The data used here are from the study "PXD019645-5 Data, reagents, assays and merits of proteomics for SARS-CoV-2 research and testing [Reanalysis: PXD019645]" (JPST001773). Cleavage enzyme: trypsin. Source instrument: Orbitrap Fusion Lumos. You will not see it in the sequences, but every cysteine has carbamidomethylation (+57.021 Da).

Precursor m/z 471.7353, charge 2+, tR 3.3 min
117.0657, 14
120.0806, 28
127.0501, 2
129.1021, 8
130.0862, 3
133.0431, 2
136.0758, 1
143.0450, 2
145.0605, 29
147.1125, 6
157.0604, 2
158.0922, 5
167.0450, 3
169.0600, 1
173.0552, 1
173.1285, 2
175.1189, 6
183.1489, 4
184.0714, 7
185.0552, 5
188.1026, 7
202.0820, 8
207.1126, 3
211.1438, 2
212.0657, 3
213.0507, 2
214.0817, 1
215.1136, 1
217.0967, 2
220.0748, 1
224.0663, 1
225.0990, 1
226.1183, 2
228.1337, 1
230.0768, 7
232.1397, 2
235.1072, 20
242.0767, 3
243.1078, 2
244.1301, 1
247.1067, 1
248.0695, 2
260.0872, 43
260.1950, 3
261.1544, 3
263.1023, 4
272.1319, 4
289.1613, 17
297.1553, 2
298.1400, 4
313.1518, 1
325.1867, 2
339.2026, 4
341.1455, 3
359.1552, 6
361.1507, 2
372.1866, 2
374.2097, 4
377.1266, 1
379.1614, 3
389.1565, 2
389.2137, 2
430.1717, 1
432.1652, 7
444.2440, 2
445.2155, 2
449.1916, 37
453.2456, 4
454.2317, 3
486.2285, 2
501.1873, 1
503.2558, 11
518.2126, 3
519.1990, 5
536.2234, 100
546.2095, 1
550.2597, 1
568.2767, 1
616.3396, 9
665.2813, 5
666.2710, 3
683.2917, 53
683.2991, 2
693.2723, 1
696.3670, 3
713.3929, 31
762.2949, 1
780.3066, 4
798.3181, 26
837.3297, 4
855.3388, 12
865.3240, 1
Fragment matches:
  147.1125 y1 +K
  261.1544 y2 +N
  389.2137 y3 +Q
  503.2558 y4 +N
  616.3396 y5 +L
  713.3929 y6 +P
  230.0768 b2 +ND
  129.1021 y1-H2O
  130.0862 y1-NH3
  244.1301 y2-NH3
  372.1866 y3-NH3
  486.2285 y4-NH3
  696.3670 y6-NH3
  212.0657 b2-H2O
  213.0507 b2-NH3
  665.2813 b6-NH3
  202.0820 a2
Interpretation: NDPLNQNK (99%)
Modifications: none
Formula: C38H63N13O15
Mass error: -0.6 ppm
Measured neutral mass: 941.456 Da